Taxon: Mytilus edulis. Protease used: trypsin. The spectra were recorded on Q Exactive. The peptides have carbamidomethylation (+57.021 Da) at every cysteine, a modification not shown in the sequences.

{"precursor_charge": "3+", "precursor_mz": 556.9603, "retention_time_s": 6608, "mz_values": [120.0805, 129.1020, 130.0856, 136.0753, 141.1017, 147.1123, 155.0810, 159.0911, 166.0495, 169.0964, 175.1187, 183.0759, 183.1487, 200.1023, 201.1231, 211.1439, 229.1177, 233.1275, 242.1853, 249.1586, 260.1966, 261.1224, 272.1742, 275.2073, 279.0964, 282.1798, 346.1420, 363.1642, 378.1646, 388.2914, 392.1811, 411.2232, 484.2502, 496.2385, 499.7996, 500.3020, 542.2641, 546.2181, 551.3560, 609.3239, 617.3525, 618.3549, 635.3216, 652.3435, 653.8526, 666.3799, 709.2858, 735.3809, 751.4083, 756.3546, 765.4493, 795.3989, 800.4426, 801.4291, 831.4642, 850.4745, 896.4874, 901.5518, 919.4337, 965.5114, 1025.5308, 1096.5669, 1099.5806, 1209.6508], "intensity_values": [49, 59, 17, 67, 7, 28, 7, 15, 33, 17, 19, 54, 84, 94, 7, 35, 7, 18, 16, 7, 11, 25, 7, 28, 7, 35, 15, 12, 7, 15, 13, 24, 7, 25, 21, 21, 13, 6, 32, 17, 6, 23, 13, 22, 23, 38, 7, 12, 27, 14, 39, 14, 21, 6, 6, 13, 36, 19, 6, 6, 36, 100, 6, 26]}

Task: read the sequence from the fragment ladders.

A precursor at m/z 556.9603 with charge 3+ means a neutral mass of 1667.859 Da.

Starting from water plus a proton (19.018), the y series reads from the C-terminus:
y1 147.1123: +128.0945 = K
y2 275.2073: +128.0950 = K
y3 388.2914: +113.0841 = L/I
y4 551.3560: +163.0646 = Y
y5 666.3799: +115.0239 = D
y6 765.4493: +99.0694 = V
y7 896.4874: +131.0381 = M
y8 1025.5308: +129.0434 = E
y9 1096.5669: +71.0361 = A
y10 1209.6508: +113.0839 = L/I
What remains between the final y ion and the whole peptide (MH+)? 459.22 = residues not identified by this step

b-ion series, N-terminus onward, starting at 1.007 (a proton):
b2 200.1023: +199.0950 = a mass that would fit A + Q
b3 363.1642: +163.0619 = Y

Across the two ladders, b 363.1642 to the complement of y 1209.6508: 97.06 = P

Together the steps give [199.0950]YPLAEMVDYLKK, with each open stretch written as its mass. Mass does not tell L from I, so L stands for either.

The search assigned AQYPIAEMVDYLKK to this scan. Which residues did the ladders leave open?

The gap of 199.0950 is AQ, calculated 199.096.
Its calculated mass is 1667.859 Da, and the precursor gives 1667.859.

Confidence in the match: confident, 99%
Explained peaks: y1 147.1123; y2 275.2073; y3 388.2914; y4 551.3560; y5 666.3799; y6 765.4493; y7 896.4874; y8 1025.5308; y9 1096.5669; y10 1209.6508; y11++ 653.8526; y12++ 735.3809; b2 200.1023; b3 363.1642; y1-H2O 129.1020; y1-NH3 130.0856; b2-NH3 183.0759; b3-NH3 346.1420; b7-NH3 756.3546; internal-PI-CO 183.1487; internal-PI 211.1439; internal-YP-CO 233.1275; internal-LK 242.1853; internal-YP 261.1224; internal-DY 279.0964; internal-PIA 282.1798; internal-VDY 378.1646; internal-DYL 392.1811; internal-PIAE 411.2232; internal-PIAEM 542.2641; imm(Y) 136.0753